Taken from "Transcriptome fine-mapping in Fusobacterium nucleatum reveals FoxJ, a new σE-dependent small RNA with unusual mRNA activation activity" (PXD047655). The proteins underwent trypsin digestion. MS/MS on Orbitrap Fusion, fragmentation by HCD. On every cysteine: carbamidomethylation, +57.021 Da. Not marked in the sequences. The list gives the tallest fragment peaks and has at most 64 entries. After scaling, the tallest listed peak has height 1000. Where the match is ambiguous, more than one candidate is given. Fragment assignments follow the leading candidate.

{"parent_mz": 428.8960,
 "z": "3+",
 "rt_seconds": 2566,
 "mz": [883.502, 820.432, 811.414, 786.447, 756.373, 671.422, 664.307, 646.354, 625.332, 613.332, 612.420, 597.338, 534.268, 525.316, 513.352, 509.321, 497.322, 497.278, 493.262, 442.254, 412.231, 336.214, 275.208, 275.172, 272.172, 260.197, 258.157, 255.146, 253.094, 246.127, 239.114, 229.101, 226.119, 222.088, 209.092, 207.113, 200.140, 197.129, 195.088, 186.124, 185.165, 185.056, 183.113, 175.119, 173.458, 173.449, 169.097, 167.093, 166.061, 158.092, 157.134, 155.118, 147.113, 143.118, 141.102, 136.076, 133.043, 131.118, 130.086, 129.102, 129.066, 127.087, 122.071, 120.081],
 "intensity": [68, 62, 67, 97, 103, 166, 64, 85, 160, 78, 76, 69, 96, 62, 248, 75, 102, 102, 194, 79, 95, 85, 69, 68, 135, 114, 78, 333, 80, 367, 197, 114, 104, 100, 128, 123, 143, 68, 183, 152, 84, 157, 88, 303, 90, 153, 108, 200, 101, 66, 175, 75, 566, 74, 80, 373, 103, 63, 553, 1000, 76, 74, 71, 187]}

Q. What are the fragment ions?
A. 147.11 -> y1 +K, 260.20 -> y2 +I, 671.42 -> y6, 336.21 -> y6++, 786.45 -> y7 +D, 883.50 -> y8 +P, 442.25 -> y8++, 129.10 -> y1-H2O, 130.09 -> y1-NH3, 497.28 -> y9-H2O++, 133.04 -> a1, 246.13 -> a2, 412.23 -> internal TRPG

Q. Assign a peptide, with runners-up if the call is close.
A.
1) CLQPDTRPGIK (almost certain)

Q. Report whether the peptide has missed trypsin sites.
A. None were missed.